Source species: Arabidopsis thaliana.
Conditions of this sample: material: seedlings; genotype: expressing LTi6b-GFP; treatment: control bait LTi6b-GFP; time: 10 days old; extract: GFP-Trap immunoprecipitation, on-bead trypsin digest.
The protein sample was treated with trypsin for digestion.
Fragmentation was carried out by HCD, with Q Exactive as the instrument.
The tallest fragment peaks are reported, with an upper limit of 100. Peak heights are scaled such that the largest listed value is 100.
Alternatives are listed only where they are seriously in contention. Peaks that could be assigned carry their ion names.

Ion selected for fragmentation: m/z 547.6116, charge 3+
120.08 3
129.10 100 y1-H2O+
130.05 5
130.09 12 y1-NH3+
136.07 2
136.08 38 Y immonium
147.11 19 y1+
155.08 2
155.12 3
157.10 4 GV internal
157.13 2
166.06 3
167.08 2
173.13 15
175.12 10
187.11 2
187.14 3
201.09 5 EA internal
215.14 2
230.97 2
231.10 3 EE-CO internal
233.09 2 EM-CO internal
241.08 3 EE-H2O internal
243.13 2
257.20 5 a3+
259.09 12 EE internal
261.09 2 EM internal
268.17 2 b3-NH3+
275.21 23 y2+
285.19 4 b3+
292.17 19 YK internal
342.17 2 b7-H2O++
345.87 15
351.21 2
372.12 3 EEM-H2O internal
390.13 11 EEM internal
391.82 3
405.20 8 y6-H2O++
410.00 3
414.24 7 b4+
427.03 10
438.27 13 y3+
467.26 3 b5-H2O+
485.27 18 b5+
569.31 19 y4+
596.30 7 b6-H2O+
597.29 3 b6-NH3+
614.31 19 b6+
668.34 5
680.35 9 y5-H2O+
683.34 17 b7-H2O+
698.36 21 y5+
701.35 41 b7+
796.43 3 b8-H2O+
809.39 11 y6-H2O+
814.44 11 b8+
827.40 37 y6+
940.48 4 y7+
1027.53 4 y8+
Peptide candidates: {"KGVEAESIEEMYKK": 0.99}
Modifications: none
Elemental formula: C71H117N17O25S
Calculated mass: 1639.8127 Da
Precursor error: +0.2 ppm
Explained intensity: 84%
Cleavages seen: 11 of 13
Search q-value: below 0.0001
Precursor neutral mass: 1639.813 Da
Order not shown by the fragments: K1-V3